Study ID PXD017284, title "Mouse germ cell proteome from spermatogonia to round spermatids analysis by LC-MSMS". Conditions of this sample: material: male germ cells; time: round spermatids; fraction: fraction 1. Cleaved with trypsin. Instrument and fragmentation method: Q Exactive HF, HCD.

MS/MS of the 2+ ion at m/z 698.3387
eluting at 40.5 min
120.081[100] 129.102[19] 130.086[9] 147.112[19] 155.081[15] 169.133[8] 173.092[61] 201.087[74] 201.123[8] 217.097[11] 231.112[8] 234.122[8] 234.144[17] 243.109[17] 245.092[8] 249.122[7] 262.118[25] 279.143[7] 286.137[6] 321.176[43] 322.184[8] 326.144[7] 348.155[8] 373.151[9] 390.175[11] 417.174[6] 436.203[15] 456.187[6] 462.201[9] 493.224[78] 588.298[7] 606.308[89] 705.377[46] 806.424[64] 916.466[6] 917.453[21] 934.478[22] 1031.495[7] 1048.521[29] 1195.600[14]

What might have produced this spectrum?
AEFNQTVLGDSSK (confidence 0.99)

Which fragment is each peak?
Imm-F 120.081, y1-H2O 129.102, y1-NH3 130.086, y1 147.112, a2 173.092, b2 201.087, internal TV 201.123, internal FN-CO 234.122, y2 234.144, internal NQ 243.109, internal FN 262.118, internal LGD 286.137, y3 321.176, b3 348.155, internal FNQ 390.175, y4 436.203, b4 462.201, y5 493.224, y6-H2O 588.298, y6 606.308, y7 705.377, y8 806.424, y9-H2O 916.466, y9-NH3 917.453, y9 934.478, y10-NH3 1031.495, y10 1048.521, y11 1195.600

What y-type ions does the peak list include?
y1, y2, y3, y4, y5, y6, y7, y8, y9, y10 and y11.